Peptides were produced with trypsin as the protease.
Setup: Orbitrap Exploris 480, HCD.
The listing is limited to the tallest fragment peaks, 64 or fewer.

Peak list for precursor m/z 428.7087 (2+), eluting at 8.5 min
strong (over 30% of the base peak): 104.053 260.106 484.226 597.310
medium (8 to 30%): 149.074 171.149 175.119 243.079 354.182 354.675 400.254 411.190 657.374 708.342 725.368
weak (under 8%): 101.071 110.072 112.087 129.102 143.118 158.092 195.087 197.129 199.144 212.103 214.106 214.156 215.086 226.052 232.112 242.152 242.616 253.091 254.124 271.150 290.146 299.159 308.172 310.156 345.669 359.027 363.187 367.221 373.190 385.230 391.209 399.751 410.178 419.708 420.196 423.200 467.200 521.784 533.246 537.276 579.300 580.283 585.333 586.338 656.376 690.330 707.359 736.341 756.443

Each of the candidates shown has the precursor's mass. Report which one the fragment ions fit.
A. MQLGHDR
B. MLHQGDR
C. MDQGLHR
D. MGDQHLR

Candidate A, MQLGHDR. Looking at matched b and y ions, we get 10 for A, 4 for B, 3 for C and 3 for D.

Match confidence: 99%
Fragment annotation: imm. Q (101.071) | imm. M (104.053) | imm. H (110.072) | imm. R-NH3 (112.087) | y1-NH3 (158.092) | y1 (175.119) | int. GH (195.087) | int. QL-CO (214.156) | a2 (232.112) | int. QL (242.152) | y4^2+ (242.616) | b2-NH3 (243.079) | int. HD (253.091) | b2 (260.106) | y2 (290.146) | y5^2+ (299.159) | int. LGH (308.172) | y6-H2O^2+ (354.182) | y6-NH3^2+ (354.675) | y6^2+ (363.187) | b3 (373.190) | y3-NH3 (410.178) | precursor-NH3^2+ (420.196) | int. LGHD (423.200) | y4-NH3 (467.200) | y4 (484.226) | y5-H2O (579.300) | y5-NH3 (580.283) | y5 (597.310) | y6-H2O (707.359) | y6-NH3 (708.342) | y6 (725.368)